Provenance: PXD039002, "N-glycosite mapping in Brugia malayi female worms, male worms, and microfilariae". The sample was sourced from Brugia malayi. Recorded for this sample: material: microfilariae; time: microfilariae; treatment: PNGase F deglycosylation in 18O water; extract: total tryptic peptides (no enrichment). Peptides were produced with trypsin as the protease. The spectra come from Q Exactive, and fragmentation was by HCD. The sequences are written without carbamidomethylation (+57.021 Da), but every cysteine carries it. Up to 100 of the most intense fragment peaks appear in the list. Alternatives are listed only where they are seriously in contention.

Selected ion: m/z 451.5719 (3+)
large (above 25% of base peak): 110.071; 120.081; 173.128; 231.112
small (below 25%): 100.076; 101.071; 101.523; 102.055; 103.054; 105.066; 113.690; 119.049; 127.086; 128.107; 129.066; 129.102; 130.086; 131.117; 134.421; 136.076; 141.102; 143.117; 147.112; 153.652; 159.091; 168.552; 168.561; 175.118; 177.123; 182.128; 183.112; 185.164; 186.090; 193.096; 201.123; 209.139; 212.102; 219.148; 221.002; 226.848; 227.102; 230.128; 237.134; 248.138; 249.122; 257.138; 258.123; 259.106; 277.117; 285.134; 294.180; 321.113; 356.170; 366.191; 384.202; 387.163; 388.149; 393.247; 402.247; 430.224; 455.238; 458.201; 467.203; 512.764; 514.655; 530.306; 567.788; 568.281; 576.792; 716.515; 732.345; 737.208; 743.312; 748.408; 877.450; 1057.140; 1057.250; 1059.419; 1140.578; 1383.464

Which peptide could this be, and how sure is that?
* SIQFEAFHVFK (prob. 99%)

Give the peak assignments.
147.11	y1
294.18	y2
393.25	y3
530.31	y4
748.41	y6
877.45	y7
512.76	y8 2+
576.79	y9 2+
201.12	b2
129.10	y1-H2O
130.09	y1-NH3
366.19	y6-NH3 2+
430.22	y7-H2O 2+
567.79	y9-H2O 2+
568.28	y9-NH3 2+
183.11	b2-H2O
173.13	a2
209.14	internal HV-CO
237.13	internal HV
249.12	internal FE-CO
257.14	internal FH-CO
259.11	internal FE-H2O
277.12	internal FE
285.13	internal FH
356.17	internal AFH
384.20	internal FHV
455.24	internal AFHV
101.07	imm(Q)
102.06	imm(E)
110.07	imm(H)
120.08	imm(F)

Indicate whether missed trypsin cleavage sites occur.
No missed cleavages.

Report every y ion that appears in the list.
y1, y2, y3, y4, y6, y7, y8 and y9.

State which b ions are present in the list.
b2.

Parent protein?
Bm13872 (Bm13872, A0A0K0IZC6), residues 270 to 280.